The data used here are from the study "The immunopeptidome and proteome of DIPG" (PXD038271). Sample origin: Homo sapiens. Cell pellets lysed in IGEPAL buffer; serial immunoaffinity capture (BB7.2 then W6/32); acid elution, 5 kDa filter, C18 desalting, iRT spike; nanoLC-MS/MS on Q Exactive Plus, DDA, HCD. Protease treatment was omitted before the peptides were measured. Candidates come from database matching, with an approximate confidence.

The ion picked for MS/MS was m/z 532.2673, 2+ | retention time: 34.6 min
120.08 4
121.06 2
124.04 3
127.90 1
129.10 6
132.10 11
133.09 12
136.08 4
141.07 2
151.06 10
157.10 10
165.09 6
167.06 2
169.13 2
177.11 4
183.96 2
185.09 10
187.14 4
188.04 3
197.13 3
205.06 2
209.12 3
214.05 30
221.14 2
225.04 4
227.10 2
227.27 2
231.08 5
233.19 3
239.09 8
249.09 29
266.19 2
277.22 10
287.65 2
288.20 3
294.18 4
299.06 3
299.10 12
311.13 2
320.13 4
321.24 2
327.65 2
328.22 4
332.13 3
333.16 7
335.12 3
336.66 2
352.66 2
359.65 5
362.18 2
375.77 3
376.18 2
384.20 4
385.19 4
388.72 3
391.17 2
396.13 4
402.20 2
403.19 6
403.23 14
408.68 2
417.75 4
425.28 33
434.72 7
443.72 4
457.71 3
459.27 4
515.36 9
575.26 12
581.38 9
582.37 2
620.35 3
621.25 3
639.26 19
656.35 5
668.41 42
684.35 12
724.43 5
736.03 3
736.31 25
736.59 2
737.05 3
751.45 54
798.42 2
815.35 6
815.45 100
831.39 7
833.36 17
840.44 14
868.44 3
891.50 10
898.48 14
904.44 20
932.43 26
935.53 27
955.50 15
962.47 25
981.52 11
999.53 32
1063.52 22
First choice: TM(ox)TGLDTPVL (prob. 0.95)
PTMs: oxidation on M2
Theoretical neutral mass: 1062.5267 Da
Intensity explained: 34%
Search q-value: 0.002
Species: Homo sapiens
Neutral mass: 1062.520 Da
Stretches of unproven order: T3-T7
Annotated peaks:
132.10  y1
328.22  y3
815.45  y8
962.47  y9
249.09  b2
736.31  b7
833.36  b8
932.43  b9
898.48  y9-CH4SO
185.09  b2-CH4SO
231.08  b2-H2O
332.13  b3-H2O
815.35  b8-H2O
904.44  a9
1063.52  precursor